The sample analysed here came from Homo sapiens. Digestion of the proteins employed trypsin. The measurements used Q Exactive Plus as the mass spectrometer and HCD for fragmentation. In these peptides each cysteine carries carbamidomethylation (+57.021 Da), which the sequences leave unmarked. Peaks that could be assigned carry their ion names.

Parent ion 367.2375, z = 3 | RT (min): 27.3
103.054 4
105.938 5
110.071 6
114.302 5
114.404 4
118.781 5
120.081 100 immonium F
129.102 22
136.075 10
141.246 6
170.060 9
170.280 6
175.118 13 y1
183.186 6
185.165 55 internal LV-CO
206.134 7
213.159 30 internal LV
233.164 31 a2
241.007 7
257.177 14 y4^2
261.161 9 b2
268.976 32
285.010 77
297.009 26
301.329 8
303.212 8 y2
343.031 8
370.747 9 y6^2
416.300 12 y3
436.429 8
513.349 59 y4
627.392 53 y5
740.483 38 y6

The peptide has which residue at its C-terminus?
R, that is, arginine.

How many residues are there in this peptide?
9 residues long.

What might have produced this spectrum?
FLVLNPIKR
Est. probability: 99%

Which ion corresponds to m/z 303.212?
The ion y2 gives the peak at m/z 303.212; it corresponds to the last 2 residues (KR), charge 1+.